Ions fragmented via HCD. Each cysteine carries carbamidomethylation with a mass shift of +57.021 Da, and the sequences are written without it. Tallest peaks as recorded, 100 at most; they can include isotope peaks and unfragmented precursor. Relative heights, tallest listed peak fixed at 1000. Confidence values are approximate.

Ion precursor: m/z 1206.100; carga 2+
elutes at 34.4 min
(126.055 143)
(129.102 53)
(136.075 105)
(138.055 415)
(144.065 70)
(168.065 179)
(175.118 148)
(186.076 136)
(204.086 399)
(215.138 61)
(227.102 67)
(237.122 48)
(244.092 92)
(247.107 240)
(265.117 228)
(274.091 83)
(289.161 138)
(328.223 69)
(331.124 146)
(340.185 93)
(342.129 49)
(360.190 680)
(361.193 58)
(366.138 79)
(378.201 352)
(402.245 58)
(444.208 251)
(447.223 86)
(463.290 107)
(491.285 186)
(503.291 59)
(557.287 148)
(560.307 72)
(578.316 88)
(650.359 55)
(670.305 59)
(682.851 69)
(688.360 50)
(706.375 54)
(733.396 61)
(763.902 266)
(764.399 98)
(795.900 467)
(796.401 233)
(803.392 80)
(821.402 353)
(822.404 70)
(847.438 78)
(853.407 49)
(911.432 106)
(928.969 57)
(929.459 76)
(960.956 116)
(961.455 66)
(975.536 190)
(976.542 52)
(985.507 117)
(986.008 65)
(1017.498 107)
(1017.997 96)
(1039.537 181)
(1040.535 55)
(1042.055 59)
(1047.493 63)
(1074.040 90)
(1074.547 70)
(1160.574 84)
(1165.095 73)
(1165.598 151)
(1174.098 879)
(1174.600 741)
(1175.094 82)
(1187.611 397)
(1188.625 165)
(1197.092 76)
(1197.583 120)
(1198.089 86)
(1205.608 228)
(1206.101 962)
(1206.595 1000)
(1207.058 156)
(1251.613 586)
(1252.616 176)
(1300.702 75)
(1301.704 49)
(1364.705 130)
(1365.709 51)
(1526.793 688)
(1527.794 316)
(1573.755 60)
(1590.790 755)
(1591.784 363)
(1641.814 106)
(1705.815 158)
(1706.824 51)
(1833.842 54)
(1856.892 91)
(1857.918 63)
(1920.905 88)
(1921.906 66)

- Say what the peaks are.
  1206.595 → precursor²⁺ iso1
1206.101 → precursor²⁺
1174.098 → precursor-CH4SO²⁺
1590.790 → y13
1174.600 → precursor-CH4SO²⁺ iso1
1526.793 → y13-CH4SO
360.190 → b3-H2O
1251.613 → y10
795.900 → y13²⁺
1187.611 → y10-CH4SO
1591.784 → y13 iso1
821.402 → b7
378.201 → b3
1527.794 → y13-CH4SO iso1
763.902 → y13-CH4SO²⁺
444.208 → internal LSQD
247.107 → b2-H2O
796.401 → y13²⁺ iso1
265.117 → b2
975.536 → y8-CH4SO
491.285 → b4
1039.537 → y8
1252.616 → y10 iso1
1188.625 → y10-CH4SO iso1
1705.815 → y14
175.118 → y1
331.124 → internal SQD
289.161 → y2
1364.705 → y11
960.956 → y16²⁺
463.290 → a4
1017.498 → y17²⁺
911.432 → y7
1641.814 → y14-CH4SO
136.075 → imm. Y
764.399 → y13-CH4SO²⁺ iso1
1017.997 → y17²⁺ iso1
340.185 → internal PEL
244.092 → internal QD
1074.040 → y18²⁺
1920.905 → y16
578.316 → b5
1160.574 → b10
1175.094 → precursor-CH4SO²⁺ iso2
803.392 → b7-H2O
847.438 → y7-CH4SO
1197.092 → precursor-H2O²⁺
1300.702 → y11-CH4SO
560.307 → b5-H2O
822.404 → b7 iso1
1074.547 → y18²⁺ iso1
328.223 → internal TIL
682.851 → y11²⁺
227.102 → internal PE
1921.906 → y16 iso1
961.455 → y16²⁺ iso1
1047.493 → b9
215.138 → internal TI
733.396 → y6-CH4SO
1573.755 → y13-NH3
503.291 → y4
361.193 → b3-H2O iso1
402.245 → y3
1040.535 → y8 iso1
650.359 → y5
706.375 → b6
976.542 → y8-CH4SO iso1
1365.709 → y11 iso1
1706.824 → y14 iso1
688.360 → b6-H2O
342.129 → internal DPE
853.407 → y14²⁺
1301.704 → y11-CH4SO iso1
237.122 → a2

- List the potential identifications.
  YTILSQDPELPDKNM(ox)FTINR (very high)

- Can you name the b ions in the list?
  b2, b3, b4, b5, b6, b7, b9 and b10.

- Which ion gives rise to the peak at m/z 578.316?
  You are looking at b5 at m/z 578.316, which corresponds to the first 5 residues (YTILS), charge 1+.

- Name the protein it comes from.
  Cadherin-1 (CDH1, P12830), residues 302 to 321.

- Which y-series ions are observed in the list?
  y1, y2, y3, y4, y5, y7, y8, y10, y11, y13, y14, y16, y17 and y18.